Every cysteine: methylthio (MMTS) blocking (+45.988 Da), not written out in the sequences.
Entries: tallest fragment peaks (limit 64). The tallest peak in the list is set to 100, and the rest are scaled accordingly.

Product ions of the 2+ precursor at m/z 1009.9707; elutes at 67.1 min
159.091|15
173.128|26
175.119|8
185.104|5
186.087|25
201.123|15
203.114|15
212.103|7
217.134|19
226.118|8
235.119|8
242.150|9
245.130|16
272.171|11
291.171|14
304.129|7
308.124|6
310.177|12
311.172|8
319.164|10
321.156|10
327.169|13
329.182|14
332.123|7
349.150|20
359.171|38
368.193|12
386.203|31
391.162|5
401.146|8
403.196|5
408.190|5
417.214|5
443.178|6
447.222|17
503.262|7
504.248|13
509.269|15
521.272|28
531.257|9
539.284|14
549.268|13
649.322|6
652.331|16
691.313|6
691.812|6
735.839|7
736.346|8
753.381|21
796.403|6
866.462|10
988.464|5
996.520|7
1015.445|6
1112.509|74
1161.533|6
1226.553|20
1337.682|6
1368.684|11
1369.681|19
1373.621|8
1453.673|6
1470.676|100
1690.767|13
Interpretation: SLQGYPFNPCLTE[+14.0157]AQYK 90%
Formula: C91H135N21O27S2
Monoisotopic mass: 2017.9278 Da
Error: -0.5 ppm
Explained intensity: 67%
Bonds covered: 13 of 16
Precursor neutral mass: 2017.927 Da
Annotated peaks: 173.128 (a2), 186.087 (int QG), 201.123 (b2), 212.103 (int NP), 217.134 (int PF-CO), 242.150 (int LQ), 245.130 (int PF), 310.177 (y2), 311.172 (b3-H2O), 329.182 (b3), 349.150 (int QGY), 359.171 (int PFN), 368.193 (b4-H2O), 386.203 (b4), 408.190 (int YPF), 509.269 (y4), 521.272 (a5), 531.257 (b5-H2O), 549.268 (b5), 652.331 (y5), 735.839 (y12²⁺), 736.346 (y6-NH3), 753.381 (y6), 866.462 (y7), 1015.445 (y8), 1112.509 (y9), 1226.553 (y10), 1373.621 (y11), 1470.676 (y12), 1690.767 (y14)

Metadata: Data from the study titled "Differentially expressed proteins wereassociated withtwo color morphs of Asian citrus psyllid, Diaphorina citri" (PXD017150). The sample comes from Diaphorina citri. Digest: trypsin. What were the spectra measured on? Q Exactive.